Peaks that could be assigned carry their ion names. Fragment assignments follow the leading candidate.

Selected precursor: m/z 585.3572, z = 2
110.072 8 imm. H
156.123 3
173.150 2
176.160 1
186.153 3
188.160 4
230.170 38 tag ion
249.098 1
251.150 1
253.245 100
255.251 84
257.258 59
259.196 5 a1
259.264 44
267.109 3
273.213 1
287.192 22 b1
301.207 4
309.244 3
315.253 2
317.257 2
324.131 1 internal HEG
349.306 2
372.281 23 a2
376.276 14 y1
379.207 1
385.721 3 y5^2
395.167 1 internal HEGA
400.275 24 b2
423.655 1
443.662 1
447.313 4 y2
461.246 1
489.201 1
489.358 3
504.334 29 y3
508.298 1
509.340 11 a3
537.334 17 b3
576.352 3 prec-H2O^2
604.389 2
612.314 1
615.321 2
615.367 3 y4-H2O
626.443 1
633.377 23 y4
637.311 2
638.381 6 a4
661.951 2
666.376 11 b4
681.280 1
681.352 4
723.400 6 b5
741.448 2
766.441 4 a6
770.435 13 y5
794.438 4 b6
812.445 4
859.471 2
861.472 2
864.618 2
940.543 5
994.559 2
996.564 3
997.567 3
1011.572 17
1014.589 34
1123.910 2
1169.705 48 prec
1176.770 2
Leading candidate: [+229.1629]-GLHEGAK[+229.1629] - very high, 99%
Formula: C46[13C]8H90N12[15N]2O14
Calculated monoisotopic mass: 1168.6970 Da
Precursor mass error: +2.4 ppm
Share of listed intensity explained: 43%
Observed mass: 1168.700 Da

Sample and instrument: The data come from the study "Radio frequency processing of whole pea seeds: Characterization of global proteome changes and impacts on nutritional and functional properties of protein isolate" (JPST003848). In terms of species, the sample is from Lathyrus oleraceus subsp. oleraceus. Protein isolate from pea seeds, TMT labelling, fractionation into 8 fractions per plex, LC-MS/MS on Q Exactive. Recorded for this sample: material: seed protein isolate. The peptides come from proteins digested with trypsin. Spectra from Q Exactive.